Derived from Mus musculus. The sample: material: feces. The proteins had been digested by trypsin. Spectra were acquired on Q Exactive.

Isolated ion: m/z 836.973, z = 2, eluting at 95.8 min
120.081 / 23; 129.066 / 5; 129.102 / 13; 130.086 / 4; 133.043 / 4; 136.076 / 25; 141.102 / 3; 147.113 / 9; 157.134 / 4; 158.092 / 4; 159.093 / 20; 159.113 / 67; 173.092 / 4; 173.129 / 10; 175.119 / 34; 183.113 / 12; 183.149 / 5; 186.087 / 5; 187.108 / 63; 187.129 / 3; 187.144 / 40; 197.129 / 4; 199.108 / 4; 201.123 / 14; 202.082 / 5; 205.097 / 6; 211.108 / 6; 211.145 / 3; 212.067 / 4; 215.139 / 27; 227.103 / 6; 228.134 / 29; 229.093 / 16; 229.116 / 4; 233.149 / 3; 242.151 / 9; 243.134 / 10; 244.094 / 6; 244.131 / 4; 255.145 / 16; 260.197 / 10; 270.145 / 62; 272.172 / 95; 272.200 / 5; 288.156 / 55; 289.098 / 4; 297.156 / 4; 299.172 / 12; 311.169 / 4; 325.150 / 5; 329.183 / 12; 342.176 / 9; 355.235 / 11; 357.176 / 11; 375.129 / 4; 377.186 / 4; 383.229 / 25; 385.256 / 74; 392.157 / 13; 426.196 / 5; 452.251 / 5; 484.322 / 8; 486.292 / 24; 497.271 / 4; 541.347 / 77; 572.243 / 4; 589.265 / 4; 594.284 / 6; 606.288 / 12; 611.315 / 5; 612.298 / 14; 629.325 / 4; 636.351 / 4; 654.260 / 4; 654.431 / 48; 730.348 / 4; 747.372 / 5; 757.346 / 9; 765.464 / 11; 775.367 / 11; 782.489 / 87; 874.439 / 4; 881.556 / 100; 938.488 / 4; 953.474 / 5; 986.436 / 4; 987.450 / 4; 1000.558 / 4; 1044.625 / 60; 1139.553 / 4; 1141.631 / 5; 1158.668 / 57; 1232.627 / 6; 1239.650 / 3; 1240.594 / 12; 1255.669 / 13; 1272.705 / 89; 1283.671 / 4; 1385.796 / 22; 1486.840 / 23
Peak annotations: 175.119: y1 +R, 272.172: y2 +P, 385.256: y3 +L, 484.322: y4 +V, 541.347: y5 +G, 654.431: y6 +L, 782.489: y7 +Q, 881.556: y8 +V, 1044.625: y9 +Y, 1158.668: y10 +N, 1272.705: y11 +N, 1385.796: y12 +L, 1486.840: y13 +T, 187.108: b2 +SV, 288.156: b3 +T, 629.325: b6 +LNN, 158.092: y1-NH3, 255.145: y2-NH3, 765.464: y7-NH3, 1141.631: y10-NH3, 1255.669: y11-NH3, 270.145: b3-H2O, 383.229: b4-H2O, 497.271: b5-H2O, 611.315: b6-H2O, 612.298: b6-NH3, 775.367: b7-NH3, 874.439: b8-NH3, 159.113: a2, 173.129: internal-VT-CO, 183.113: internal-VT-H2O, 183.149: internal-LP-CO, 187.144: internal-TL-CO, 197.129: internal-TL-H2O, 201.123: internal-VT, 211.145: internal-LP, 215.139: internal-TL, 228.134: internal-LN, 229.093: internal-NN, 242.151: internal-QL, 299.172: internal-QLG, 311.169: internal-TLN-H2O, 329.183: internal-TLN, 342.176: internal-LNN, 392.157: internal-NNY, 136.076: imm Y
Match: SVTLNNYVQLGVLPR [99%]
Formula: C75H125N21O22
Calculated monoisotopic mass: 1671.9308 Da
Intensity explained: 80%
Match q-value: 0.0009
From protein: Chymotrypsin-like elastase family member 1 (Cela1, Q91X79)
Location: 128-142
Observed mass: 1671.931 Da